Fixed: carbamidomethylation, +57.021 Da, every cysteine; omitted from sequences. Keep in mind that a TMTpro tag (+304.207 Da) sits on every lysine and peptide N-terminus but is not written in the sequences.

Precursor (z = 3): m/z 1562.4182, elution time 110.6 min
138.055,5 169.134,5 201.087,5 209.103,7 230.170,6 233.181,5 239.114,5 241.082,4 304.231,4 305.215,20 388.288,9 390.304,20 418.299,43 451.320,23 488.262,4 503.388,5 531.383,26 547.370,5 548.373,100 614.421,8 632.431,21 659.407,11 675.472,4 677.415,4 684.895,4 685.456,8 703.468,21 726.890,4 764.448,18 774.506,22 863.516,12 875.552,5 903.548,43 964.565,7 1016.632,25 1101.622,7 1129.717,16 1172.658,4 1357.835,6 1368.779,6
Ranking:
1. LLTAAELLLDYDTGSEEAEEGAES(ph)S(ph)QEPVAHTVSEPK via the M+1 peak, 15%
2. LLTAAELLLDYDTGS(ph)EEAEEGAES(ph)SQEPVAHTVSEPK via the M+1 peak, 15%
3. LLTAAELLLDYDTGS(ph)EEAEEGAESS(ph)QEPVAHTVSEPK via the M+1 peak, 15%
4. LLTAAELLLDYDT(ph)GSEEAEEGAES(ph)SQEPVAHTVSEPK via the M+1 peak, 10%
Positional isomers that this scan does not fully resolve.
Observed mass: 4684.233 Da (M+1 peak)
Matched peaks under the best match:
m/z 548.37: y2
m/z 418.30: b1
m/z 903.55: b6
m/z 531.38: b2
m/z 1016.63: b7
m/z 451.32: y1
m/z 774.51: b5
m/z 632.43: b3
m/z 703.47: b4
m/z 305.22: tag ion
m/z 390.30: a1
m/z 764.45: y4
m/z 1129.72: b8
m/z 863.52: y5
m/z 659.41: y3-H2O
m/z 614.42: b3-H2O
m/z 685.46: b4-H2O
m/z 964.57: y6
m/z 209.10: internal-AH
m/z 1101.62: y7
m/z 1357.84: b10
m/z 1368.78: y10
m/z 875.55: a6
m/z 503.39: a2
m/z 239.11: internal-HT
m/z 201.09: internal-AE
m/z 675.47: a4
m/z 684.90: y10 2+
m/z 677.42: y3
m/z 1172.66: y8

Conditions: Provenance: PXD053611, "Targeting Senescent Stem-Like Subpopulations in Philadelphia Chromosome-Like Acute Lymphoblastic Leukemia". The sample was obtained from Mus musculus. Sample conditions: run type: fraction series; material: leukemia cells from xenograft; health: CRLF2-rearranged Ph-like B-cell acute lymphoblastic leukemia; treatment: ruxolitinib in vivo; extract: TiO2 phosphopeptide enrichment; mixed channels: ruxolitinib 0, 3, 7, 28, 56 days in two xenograft models; fraction: 18. Protease: trypsin. Spectra from Q Exactive HF, fragmentation method HCD.